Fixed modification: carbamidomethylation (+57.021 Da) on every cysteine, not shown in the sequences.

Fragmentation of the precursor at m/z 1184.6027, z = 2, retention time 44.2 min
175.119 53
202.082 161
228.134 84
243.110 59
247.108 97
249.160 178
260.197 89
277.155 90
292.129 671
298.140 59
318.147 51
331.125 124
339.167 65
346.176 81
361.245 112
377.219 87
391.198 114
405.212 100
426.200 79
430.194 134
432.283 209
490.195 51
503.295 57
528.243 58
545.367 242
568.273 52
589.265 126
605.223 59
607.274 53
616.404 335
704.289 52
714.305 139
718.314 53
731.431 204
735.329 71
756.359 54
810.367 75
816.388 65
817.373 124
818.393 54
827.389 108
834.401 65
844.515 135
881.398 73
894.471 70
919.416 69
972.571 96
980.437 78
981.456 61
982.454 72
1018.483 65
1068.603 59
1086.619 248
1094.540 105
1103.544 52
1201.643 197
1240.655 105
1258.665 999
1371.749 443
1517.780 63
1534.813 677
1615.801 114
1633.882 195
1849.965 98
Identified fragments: 202.082: int. NS; 228.134: int. IN; 243.110: int. NQ; 249.160: int. YI-CO; 260.197: y2; 277.155: int. YI; 292.129: b3; 331.125: int. NSE; 361.245: y3; 377.219: a4; 391.198: int. YIN; 405.212: b4; 430.194: int. NSEV; 432.283: y4; 545.367: y5; 589.265: b6-NH3; 616.404: y6; 731.431: y7; 735.329: b7; 816.388: b8-H2O; 817.373: b8-NH3; 834.401: b8; 844.515: y8; 972.571: y9; 980.437: b9-NH3; 1068.603: y10-H2O; 1086.619: y10; 1201.643: y11; 1240.655: y12-H2O; 1258.665: y12; 1371.749: y13; 1517.780: y14-NH3; 1534.813: y14; 1633.882: y15; 1849.965: y17
Top candidate: GAYINSEVYIGDNQLDALATIK (99%)
Elemental formula: C105H166N26O36
Theoretical neutral mass: 2367.1958 Da
Error: -2.1 ppm
Intensity explained: 77%
From protein: Large ribosomal subunit protein uL10 (rplJ, A5FIJ1)
Protein's organism: Flavobacterium johnsoniae
Observed mass: 2367.191 Da
Residues whose order the peaks leave open: G1-Y3, S6-E7, I21-K22

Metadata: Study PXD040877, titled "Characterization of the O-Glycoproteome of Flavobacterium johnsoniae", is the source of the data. The sample under study is from Flavobacterium johnsoniae UW101. Sample conditions: strain: UW101; extract: SDS-PAGE gel bands, trypsin digest. The digesting enzyme was trypsin. Acquisition instrument: Orbitrap Fusion Lumos.